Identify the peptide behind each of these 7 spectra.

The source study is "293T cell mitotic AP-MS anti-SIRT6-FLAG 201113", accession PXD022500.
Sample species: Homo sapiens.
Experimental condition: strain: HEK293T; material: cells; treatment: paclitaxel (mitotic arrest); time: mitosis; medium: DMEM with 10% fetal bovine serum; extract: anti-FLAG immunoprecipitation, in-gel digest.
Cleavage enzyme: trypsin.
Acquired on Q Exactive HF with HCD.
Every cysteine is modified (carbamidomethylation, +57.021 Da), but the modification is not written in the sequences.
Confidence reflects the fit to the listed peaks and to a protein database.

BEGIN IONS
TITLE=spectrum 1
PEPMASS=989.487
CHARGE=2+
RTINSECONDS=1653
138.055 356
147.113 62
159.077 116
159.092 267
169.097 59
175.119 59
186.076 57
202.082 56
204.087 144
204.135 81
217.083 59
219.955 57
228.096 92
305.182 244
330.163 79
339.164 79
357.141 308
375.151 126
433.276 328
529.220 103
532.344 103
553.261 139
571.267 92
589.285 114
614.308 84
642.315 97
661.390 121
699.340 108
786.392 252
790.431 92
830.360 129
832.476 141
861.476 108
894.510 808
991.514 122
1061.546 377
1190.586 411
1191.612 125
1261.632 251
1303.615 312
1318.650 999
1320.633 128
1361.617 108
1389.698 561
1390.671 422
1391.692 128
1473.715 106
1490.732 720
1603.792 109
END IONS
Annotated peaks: 147.113 -> y1 | 204.135 -> y2 | 305.182 -> y3 | 433.276 -> y4 | 532.344 -> y5 | 661.390 -> y6 | 790.431 -> y7 | 861.476 -> y8 | 1061.546 -> y10 | 1190.586 -> y11 | 1261.632 -> y12 | 1318.650 -> y13 | 1389.698 -> y14 | 1490.732 -> y15 | 1603.792 -> y16 | 159.077 -> b2 | 375.151 -> b4 | 589.285 -> b6 | 1473.715 -> y15-NH3 | 228.096 -> b3-H2O | 357.141 -> b4-H2O | 571.267 -> b6-H2O | 642.315 -> b7-H2O | 699.340 -> b8-H2O | 217.083 -> internal SE
Peptide: SASELTAGAEAEAEEVKTGK
Estimated confidence: 0.99
Lower-ranked matches: none
Explained intensity: 58%; From protein: Testis-specific Y-encoded-like protein 1 (TSPYL1, Q9H0U9); Species: Homo sapiens; Observed mass: 1976.959 Da; Residues whose order the peaks leave open: S1-A2, S3-E4, A11-E12

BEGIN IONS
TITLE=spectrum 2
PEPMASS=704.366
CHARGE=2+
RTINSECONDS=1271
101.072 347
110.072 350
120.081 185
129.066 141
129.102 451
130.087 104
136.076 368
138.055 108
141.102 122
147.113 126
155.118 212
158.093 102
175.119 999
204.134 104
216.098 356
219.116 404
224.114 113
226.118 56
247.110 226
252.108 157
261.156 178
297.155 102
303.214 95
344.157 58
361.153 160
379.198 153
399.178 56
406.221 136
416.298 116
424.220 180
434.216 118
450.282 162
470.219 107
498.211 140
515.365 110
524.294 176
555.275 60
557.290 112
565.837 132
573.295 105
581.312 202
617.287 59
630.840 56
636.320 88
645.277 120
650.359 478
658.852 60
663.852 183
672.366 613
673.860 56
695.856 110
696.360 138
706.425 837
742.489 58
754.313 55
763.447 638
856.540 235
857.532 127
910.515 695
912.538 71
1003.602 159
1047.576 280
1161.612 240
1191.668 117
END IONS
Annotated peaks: 175.119 -> y1 | 303.214 -> y2 | 450.282 -> y3 | 650.359 -> y5 | 763.447 -> y6 | 910.515 -> y7 | 1047.576 -> y8 | 524.294 -> y8++ | 1161.612 -> y9 | 581.312 -> y9++ | 630.840 -> y10++ | 247.110 -> b2 | 361.153 -> b3 | 498.211 -> b4 | 645.277 -> b5 | 158.093 -> y1-NH3 | 297.155 -> b3-CH4SO | 434.216 -> b4-CH4SO | 219.116 -> a2 | 470.219 -> a4 | 617.287 -> a5 | 672.366 -> precursor-CH4SO++ | 695.856 -> precursor-NH3++ | 224.114 -> internal NH-CO | 252.108 -> internal NH | 399.178 -> internal NHF | 110.072 -> immonium H | 120.081 -> immonium F | 696.360 -> precursor-NH3++ 13C
Peptide: M[+15.9949]VNHFIAEFKR
Estimated confidence: 0.99
Lower-ranked matches: none
Explained intensity: 55%; From protein: Heat shock cognate 71 kDa protein (HSPA8, P11142); Species: Homo sapiens; Observed mass: 1406.717 Da; Residues whose order the peaks leave open: A7-E8

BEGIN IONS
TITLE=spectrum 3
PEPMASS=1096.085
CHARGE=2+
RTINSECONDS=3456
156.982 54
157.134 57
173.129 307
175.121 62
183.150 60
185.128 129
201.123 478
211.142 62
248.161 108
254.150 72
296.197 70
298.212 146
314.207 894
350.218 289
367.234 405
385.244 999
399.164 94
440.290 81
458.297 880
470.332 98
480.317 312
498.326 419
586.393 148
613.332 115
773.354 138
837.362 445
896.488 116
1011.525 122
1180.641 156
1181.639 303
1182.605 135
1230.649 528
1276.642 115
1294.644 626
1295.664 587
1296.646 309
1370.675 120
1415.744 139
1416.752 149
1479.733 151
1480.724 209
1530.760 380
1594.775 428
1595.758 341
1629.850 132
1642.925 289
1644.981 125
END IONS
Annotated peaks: 248.161 -> y2 | 458.297 -> y4 | 586.393 -> y5 | 896.488 -> y7 | 1011.525 -> y8 | 1294.644 -> y10 | 1479.733 -> y12 | 1594.775 -> y13 | 201.123 -> b2 | 314.207 -> b3 | 385.244 -> b4 | 498.326 -> b5 | 1180.641 -> b11 | 1295.664 -> b12 | 440.290 -> y4-H2O | 1230.649 -> y10-CH4SO | 1276.642 -> y10-H2O | 1530.760 -> y13-CH4SO | 296.197 -> b3-H2O | 367.234 -> b4-H2O | 480.317 -> b5-H2O | 173.129 -> a2 | 470.332 -> a5 | 157.134 -> internal LA-CO | 183.150 -> internal PL-CO | 185.128 -> internal LA | 211.142 -> internal PL | 298.212 -> internal ILA | 399.164 -> internal PWD | 837.362 -> internal PWDM[+15.9949]YK
Peptide: SILALVDGQPWDM[+15.9949]YKPLTK
Estimated confidence: 0.90
Lower-ranked matches: none
Explained intensity: 76%; From protein: Large ribosomal subunit protein mL39 (MRPL39, Q9NYK5); Species: Homo sapiens; Observed mass: 2190.155 Da; Residues whose order the peaks leave open: S1-I2, G8-Q9, P10-W11, M13-Y14, P16-L17, T18-K19

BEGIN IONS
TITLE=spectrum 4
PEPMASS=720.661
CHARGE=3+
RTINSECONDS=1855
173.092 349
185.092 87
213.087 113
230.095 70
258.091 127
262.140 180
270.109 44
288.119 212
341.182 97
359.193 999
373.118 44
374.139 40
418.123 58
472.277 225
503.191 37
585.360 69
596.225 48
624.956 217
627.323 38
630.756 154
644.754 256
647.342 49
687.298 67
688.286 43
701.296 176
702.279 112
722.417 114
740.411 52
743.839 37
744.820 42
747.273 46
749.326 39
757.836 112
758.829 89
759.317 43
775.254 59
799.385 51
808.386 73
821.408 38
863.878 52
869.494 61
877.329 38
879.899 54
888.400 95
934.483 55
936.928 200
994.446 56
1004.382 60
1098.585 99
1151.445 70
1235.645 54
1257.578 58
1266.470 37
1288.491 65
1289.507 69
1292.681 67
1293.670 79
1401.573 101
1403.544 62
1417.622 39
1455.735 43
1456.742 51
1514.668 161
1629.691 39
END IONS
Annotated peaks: 262.140 -> y2 | 359.193 -> y3 | 472.277 -> y4 | 585.360 -> y5 | 722.417 -> y6 | 869.494 -> y7 | 1098.585 -> y9 | 1235.645 -> y10 | 1292.681 -> y11 | 1455.735 -> y12 | 808.386 -> y13++ | 888.400 -> y14++ | 936.928 -> y15++ | 624.956 -> y15+++ | 994.446 -> y16++ | 173.092 -> b2 | 288.119 -> b3 | 341.182 -> y3-H2O | 799.385 -> y13-H2O++ | 879.899 -> y14-NH3++ | 270.109 -> b3-H2O | 185.092 -> internal DP-CO | 213.087 -> internal DP | 230.095 -> internal PC-CO | 258.091 -> internal PC | 373.118 -> internal DPC | 418.123 -> internal PCC | 1456.742 -> y12 13C
Peptide: TADPCCYGHTQFHLLPDK
Estimated confidence: 0.99
Lower-ranked matches: none
Explained intensity: 60%; From protein: Large ribosomal subunit protein mL65 (MRPS30, Q9NP92); Species: Homo sapiens; Observed mass: 2158.961 Da; Residues whose order the peaks leave open: T1-A2, T10-Q11, D17-K18

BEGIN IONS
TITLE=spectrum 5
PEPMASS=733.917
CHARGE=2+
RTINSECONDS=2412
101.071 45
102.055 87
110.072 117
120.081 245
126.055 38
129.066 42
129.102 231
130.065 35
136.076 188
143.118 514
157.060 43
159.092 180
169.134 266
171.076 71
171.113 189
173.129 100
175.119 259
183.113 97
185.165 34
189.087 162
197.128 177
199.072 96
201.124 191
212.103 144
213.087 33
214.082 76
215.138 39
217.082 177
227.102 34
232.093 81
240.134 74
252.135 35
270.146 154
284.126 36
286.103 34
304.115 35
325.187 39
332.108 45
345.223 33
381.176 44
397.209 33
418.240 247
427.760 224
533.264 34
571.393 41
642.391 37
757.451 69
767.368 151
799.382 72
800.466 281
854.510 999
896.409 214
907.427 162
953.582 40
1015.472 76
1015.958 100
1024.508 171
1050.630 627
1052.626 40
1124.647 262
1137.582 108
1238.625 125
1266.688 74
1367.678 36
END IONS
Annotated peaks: 175.119 -> y1 | 345.223 -> y3 | 571.393 -> y5 | 757.451 -> y7 | 854.510 -> y8 | 427.760 -> y8++ | 953.582 -> y9 | 1050.630 -> y10 | 201.124 -> b2 | 183.113 -> b2-H2O | 270.146 -> b3-H2O | 173.129 -> a2 | 284.126 -> internal PGE | 286.103 -> internal SSE-H2O | 304.115 -> internal SSE | 397.209 -> internal PGEI | 102.055 -> immonium E
Peptide: ISSEPVPGEIIAVR
Estimated confidence: 0.99
Lower-ranked matches: none
Explained intensity: 35%; From protein: Lethal(3)malignant brain tumor-like protein 2 (L3MBTL2, Q969R5); Species: Homo sapiens; Observed mass: 1465.819 Da; Residues whose order the peaks leave open: I1-S2, S3-E4, G8-E9, A12-V13

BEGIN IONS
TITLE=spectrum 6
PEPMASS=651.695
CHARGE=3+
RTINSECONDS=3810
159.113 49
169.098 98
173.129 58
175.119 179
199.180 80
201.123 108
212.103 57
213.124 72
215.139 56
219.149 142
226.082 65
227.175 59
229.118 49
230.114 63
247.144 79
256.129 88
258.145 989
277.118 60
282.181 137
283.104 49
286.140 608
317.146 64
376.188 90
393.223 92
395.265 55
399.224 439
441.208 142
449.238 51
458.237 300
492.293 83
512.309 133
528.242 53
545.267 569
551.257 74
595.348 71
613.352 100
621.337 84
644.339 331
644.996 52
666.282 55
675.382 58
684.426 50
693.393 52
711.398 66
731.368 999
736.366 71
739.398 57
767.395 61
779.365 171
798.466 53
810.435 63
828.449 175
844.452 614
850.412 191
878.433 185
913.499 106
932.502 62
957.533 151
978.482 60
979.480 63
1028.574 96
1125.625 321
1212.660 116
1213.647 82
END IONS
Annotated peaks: 175.119 -> y1 | 458.237 -> y4 | 545.267 -> y5 | 644.339 -> y6 | 731.368 -> y7 | 844.452 -> y8 | 957.533 -> y9 | 1028.574 -> y10 | 1125.625 -> y11 | 1212.660 -> y12 | 286.140 -> b3 | 399.224 -> b4 | 512.309 -> b5 | 613.352 -> b6 | 828.449 -> b8 | 441.208 -> y4-NH3 | 528.242 -> y5-NH3 | 595.348 -> b6-H2O | 810.435 -> b8-H2O | 258.145 -> a3 | 169.098 -> internal PA | 173.129 -> internal LS-CO | 199.180 -> internal IL-CO | 201.123 -> internal LS | 212.103 -> internal TQ-H2O | 215.139 -> internal LT | 227.175 -> internal IL | 229.118 -> internal DI | 230.114 -> internal TQ | 256.129 -> internal SPA | 282.181 -> internal PAI | 317.146 -> internal TQS | 395.265 -> internal PAIL
Peptide: GDILLTQSPAILSVSPGER
Estimated confidence: 0.99
Lower-ranked matches: none
Explained intensity: 75%; Observed mass: 1952.063 Da; Residues whose order the peaks leave open: G1-I3, P16-E18

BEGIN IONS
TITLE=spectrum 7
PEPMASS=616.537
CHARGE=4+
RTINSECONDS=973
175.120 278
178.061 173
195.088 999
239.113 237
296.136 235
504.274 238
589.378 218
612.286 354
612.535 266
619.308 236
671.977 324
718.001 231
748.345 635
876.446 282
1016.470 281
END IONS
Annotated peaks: 175.120 -> y1 | 504.274 -> y4 | 619.308 -> y5 | 748.345 -> y6 | 876.446 -> y7 | 195.088 -> b2 | 296.136 -> b3 | 612.286 -> precursor-NH3++++ | 239.113 -> internal HT | 612.535 -> precursor-NH3++++ 13C
Peptide: GHTHSSAEHDKNQSAKEDVTER
Estimated confidence: 0.90
Lower-ranked matches: none
Explained intensity: 75%; From protein: Sex comb on midleg-like protein 2 (SCML2, Q9UQR0); Species: Homo sapiens; Observed mass: 2462.119 Da; Residues whose order the peaks leave open: G1-H2, H4-A15, V19-E21